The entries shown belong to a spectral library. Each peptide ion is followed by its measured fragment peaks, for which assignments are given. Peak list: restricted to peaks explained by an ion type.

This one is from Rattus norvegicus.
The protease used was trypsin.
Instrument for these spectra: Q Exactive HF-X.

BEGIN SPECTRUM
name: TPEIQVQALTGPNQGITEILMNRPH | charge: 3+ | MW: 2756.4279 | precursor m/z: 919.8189
m/z	Rel. Int.	annotation
215.140	836	internal LT
227.100	2139	internal PE
235.120	960	y2-H2O
242.150	754	internal IQ
253.130	1949	y2
299.170	982	internal VQA
310.140	783	b3-H2O
328.150	5887	b3
397.180	1376	internal GPNQ
409.230	1031	y3
413.240	1593	a4
427.230	837	internal QVQA
441.240	2870	b4
523.270	3631	y4
551.280	1097	b5-H2O
567.310	1358	internal PEIQV
569.290	3370	b5
640.370	934	a6
650.350	1148	b6-H2O
651.330	942	b6-NH3
654.310	5725	y5
668.360	3103	b6
767.400	7312	y6
796.420	1607	b7
810.420	996	y14++
830.420	802	y15-NH3++
838.920	1197	y15++
849.440	944	b8-H2O
850.420	791	b8-NH3
867.460	2612	b8
880.480	4540	y7
889.460	870	y16++
962.520	751	b9-H2O
980.540	1757	b9
981.530	1194	y18++
1009.520	3694	y8
1063.570	911	b10-H2O
1081.590	844	b10
1110.570	10000	y9
1223.650	1565	y10
1280.680	4229	y11
1408.730	924	y12
1676.850	1239	y15
1777.900	850	y16
END SPECTRUM
Certainty: firm

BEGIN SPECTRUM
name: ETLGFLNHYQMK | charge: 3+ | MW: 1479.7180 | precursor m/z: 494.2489
m/z	Rel. Int.	annotation
203.100	1322	a2
213.090	1840	b2-H2O
215.140	1014	internal TL
231.100	843	b2
252.110	1335	internal NH
278.150	2964	y2
292.130	818	internal YQ
301.130	500	internal HY
316.180	698	a3
318.180	1842	internal LGF
326.170	1157	b3-H2O
353.670	1024	y5++
365.190	910	internal LNH
383.190	1006	b4-H2O
388.200	1000	y3-H2O
389.180	657	y3-NH3
406.210	1109	y3
410.690	2224	y6++
458.720	1771	y7-NH3++
467.230	2561	y7++
540.760	1264	y8++
543.230	932	internal NHYQ
560.770	882	y9-NH3++
569.280	10000	y4
625.820	609	y10++
626.320	716	y10++ 13C
706.330	1983	y5
757.370	536	b7-H2O
803.350	1278	y6-NH3
820.370	3316	y6
933.450	1999	y7
END SPECTRUM
Certainty: firm

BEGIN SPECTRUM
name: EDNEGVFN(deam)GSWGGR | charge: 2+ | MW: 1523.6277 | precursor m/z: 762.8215
m/z	Rel. Int.	annotation
217.080	307	a2
227.070	905	b2-H2O
245.080	763	b2
289.160	961	y3
341.110	1782	b3-H2O
342.090	483	b3-NH3
359.120	894	b3
458.220	237	y4-NH3
470.150	740	b4-H2O
475.240	498	y4
488.160	315	b4
527.170	812	b5-H2O
562.280	540	y5
619.290	5669	y6
689.300	276	y13-H2O++
716.310	331	y7-H2O
717.300	529	y7-NH3
734.320	5156	y7
863.380	476	y8-H2O
864.370	471	y8-NH3
881.390	10000	y8
980.450	1212	y9
1037.480	3010	y10
1166.530	548	y11
END SPECTRUM
Certainty: firm

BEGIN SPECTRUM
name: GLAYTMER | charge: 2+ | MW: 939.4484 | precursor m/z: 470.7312
m/z	Rel. Int.	annotation
242.150	1555	b3
261.090	321	internal ME
265.120	380	internal YT
287.130	794	y2-NH3
304.160	674	y2
341.150	332	y5-H2O++
376.670	586	y6-H2O++
418.170	850	y3-NH3
435.200	1661	y3
461.730	667	p-H2O++
518.240	333	y4-H2O
519.220	506	y4-NH3
536.250	7277	y4
681.310	673	y5-H2O
682.290	489	y5-NH3
699.310	6365	y5
752.340	639	y6-H2O
753.330	347	y6-NH3
770.350	10000	y6
END SPECTRUM
Certainty: firm

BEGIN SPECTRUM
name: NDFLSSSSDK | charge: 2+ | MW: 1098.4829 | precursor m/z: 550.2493
m/z	Rel. Int.	annotation
202.080	2934	a2
212.070	497	b2-H2O
213.050	566	b2-NH3
230.080	6317	b2
244.130	268	y2-H2O
261.160	367	internal FL
262.140	1247	y2
263.100	646	internal DF
290.100	196	internal SSD
349.170	1585	y3
359.130	664	b3-H2O
360.120	1289	b3-NH3
377.140	4671	b3
418.190	262	y4-H2O
436.200	1748	y4
473.200	246	b4-NH3
505.220	292	y5-H2O
523.230	2768	y5
541.240	154	p-H2O++
592.260	892	y6-H2O
610.270	10000	y6
705.330	573	y7-H2O
723.350	6066	y7
852.410	245	y8-H2O
870.420	3753	y8
967.440	160	y9-H2O
985.450	643	y9
END SPECTRUM
Certainty: firm